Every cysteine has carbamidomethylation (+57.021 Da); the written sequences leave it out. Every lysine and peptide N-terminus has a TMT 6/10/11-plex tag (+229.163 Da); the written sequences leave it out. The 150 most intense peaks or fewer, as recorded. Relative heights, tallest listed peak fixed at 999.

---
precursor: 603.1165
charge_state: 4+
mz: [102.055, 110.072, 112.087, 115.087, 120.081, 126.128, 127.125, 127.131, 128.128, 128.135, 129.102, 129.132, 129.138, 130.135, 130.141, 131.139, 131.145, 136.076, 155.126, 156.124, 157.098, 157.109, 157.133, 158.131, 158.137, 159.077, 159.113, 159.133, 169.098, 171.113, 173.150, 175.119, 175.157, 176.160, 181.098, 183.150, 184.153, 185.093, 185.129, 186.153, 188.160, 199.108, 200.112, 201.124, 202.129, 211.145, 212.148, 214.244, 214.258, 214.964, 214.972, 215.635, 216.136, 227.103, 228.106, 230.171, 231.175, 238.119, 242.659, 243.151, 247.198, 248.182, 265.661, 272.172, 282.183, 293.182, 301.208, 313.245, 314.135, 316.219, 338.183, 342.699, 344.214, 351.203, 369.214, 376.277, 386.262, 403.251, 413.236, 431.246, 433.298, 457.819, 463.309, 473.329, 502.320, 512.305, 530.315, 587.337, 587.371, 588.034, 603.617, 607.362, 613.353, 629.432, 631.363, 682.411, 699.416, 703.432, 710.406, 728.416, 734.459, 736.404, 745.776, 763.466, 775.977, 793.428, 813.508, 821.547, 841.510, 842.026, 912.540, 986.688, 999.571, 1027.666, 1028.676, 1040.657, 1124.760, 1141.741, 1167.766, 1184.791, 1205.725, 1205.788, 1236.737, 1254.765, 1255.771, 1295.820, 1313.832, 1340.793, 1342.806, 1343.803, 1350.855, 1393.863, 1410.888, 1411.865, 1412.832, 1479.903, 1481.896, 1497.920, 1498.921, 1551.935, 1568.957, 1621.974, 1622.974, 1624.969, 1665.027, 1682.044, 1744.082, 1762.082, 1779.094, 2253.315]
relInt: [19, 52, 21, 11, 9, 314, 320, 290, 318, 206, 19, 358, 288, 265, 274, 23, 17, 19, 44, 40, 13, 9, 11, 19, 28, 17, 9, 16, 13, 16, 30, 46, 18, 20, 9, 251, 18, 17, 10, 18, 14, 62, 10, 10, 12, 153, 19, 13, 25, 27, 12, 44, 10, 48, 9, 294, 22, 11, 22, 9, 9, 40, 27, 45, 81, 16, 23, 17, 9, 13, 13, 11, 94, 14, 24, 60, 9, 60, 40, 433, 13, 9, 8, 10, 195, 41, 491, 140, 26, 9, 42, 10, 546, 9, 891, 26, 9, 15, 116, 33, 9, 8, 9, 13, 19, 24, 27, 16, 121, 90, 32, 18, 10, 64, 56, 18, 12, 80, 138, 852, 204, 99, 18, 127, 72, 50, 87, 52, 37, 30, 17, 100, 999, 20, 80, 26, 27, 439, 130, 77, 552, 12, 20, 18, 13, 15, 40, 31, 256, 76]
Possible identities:
1. NSVTPLASPEPTKKPR: 99%
Chemical formula: C99[13C]12H188N25[15N]3O30
Calculated mass: 2408.4360 Da
Share of listed intensity explained: 80%
Cleavages seen: 14 of 15
Source protein: 6-phosphofructo-2-kinase/fructose-2,6-bisphosphatase 3 (PFKFB3, Q16875)
Residues: 460-475
Protein's organism: Homo sapiens
Precursor neutral mass: 2408.437 Da
Peak annotations: y1 (175.119), y2 (272.172), y3 (629.432), y4 (986.688), y6 (1184.791), y7 (1313.832), y8 (1410.888), y9 (1497.920), y10 (1568.957), y11 (1682.044), y12 (1779.094), b1 (344.214), b2 (431.246), b3 (530.315), b4 (631.363), b5 (728.416), b7 (912.540), b8 (999.571), y1-H2O (157.109), y6-NH3 (1167.766), y7-H2O (1295.820), y8-NH3 (1393.863), y9-H2O (1479.903), y10-NH3 (1551.935), y10-H2O²⁺ (775.977), y11-NH3 (1665.027), y12-NH3 (1762.082), b2-H2O (413.236), b3-H2O (512.305), b4-H2O (613.353), b5-H2O (710.406), a1 (316.219), a2 (403.251), a3 (502.320), int. SP-CO (157.098), int. LA-CO (157.133), int. AS (159.077), int. TP-CO (171.113), int. TP-H2O (181.098), int. PL-CO (183.150), int. SP (185.093), int. LA (185.129), int. TP (199.108), int. VT (201.124), int. PL (211.145), int. PE (227.103), int. PLA (282.183), int. SPE (314.135), int. PLAS (369.214), imm E (102.055), imm R-NH3 (112.087), intact tag (230.171), tag reporter (126.128), tag reporter (127.125), tag reporter (127.131), tag reporter (128.128), tag reporter (128.135), tag reporter (129.132), tag reporter (129.138), tag reporter (130.135), tag reporter (130.141), tag reporter (131.139), tag reporter (131.145), int. PL-CO iso1 (184.153), int. TP iso1 (200.112), int. PL iso1 (212.148), int. PE iso1 (228.106), intact tag iso1 (231.175), y9 iso1 (1498.921)

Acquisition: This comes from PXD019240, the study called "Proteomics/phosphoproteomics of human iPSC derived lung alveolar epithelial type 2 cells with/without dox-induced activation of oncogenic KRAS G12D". Derived from Homo sapiens. Recorded for this sample: strain: iPSC line with NKX2-1 GFP and SFTPC tdTomato reporters; material: iPSC-derived alveolar epithelial type 2 cells; genotype: doxycycline-inducible KRAS G12D in AAVS1; extract: whole proteome; tmt mix: doxycycline vs vehicle. For digestion, trypsin was used. Instrument | Q Exactive HF-X. Peaks come from MaxQuant's processed lists, in which most multiply charged fragments are given as 1+.